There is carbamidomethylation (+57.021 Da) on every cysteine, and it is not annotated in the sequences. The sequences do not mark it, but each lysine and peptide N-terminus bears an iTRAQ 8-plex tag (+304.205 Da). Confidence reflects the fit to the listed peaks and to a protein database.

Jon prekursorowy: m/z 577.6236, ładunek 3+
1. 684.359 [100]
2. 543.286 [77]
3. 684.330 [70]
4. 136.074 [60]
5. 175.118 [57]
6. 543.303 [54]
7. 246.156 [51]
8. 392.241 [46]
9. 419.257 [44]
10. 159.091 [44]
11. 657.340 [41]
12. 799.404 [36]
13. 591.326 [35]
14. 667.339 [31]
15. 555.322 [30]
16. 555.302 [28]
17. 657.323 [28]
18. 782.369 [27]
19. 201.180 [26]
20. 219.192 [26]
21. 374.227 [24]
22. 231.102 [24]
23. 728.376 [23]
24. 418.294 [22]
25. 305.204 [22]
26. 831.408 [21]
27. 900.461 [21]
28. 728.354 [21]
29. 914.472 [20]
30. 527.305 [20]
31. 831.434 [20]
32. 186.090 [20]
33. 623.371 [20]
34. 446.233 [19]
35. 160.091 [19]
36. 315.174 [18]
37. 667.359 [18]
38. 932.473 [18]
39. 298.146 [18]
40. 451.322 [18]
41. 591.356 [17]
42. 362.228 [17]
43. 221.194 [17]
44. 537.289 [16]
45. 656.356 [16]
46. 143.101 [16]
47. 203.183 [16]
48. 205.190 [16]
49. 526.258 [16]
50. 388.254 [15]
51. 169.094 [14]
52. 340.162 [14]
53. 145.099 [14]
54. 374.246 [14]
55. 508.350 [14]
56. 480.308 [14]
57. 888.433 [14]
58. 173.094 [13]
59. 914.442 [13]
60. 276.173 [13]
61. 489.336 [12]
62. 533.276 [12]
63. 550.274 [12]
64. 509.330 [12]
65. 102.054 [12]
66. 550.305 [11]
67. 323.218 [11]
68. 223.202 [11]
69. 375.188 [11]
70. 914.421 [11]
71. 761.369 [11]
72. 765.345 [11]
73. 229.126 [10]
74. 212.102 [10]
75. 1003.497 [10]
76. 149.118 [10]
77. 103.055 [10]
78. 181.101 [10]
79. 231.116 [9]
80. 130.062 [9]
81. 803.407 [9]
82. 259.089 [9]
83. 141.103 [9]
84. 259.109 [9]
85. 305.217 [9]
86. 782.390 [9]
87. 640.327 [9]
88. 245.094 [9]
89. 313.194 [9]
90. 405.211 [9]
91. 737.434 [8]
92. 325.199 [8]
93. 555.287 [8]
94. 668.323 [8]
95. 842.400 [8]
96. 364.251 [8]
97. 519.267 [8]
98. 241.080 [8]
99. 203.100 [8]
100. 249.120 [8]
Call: SYEFTAANPAEAR
How sure: 0.99
Elemental formula: C69[13C]7H115N20[15N]O25
Precursor error: -5.1 ppm
Matched intensity: 37%
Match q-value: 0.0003
Protein's organism: Felis catus
Neutral mass: 1729.849 Da
Stretches of unproven order: A10-E11
Identified fragments:
immonium E: 102.054
immonium Y: 136.074
y1: 175.118
y2-NH3: 229.126
y2: 246.156
a1: 364.251
b1: 392.241
y4: 446.233
y5-NH3: 526.258
a2: 527.305
b2-H2O: 537.289
y5: 543.286
b2: 555.302
a3: 656.356
y6: 657.340
b3: 684.359
y7: 728.376
y8-NH3: 782.369
y8: 799.404
b4: 831.408
y9: 900.461
b5-H2O: 914.442
b5: 932.473
b6: 1003.497

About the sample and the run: Sample: Felis catus. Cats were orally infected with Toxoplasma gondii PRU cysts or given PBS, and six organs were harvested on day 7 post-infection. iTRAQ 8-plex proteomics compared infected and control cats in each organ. The sample: time: 7 days post-infection. The sample was digested using trypsin. Mass spectrometer used: TripleTOF 5600.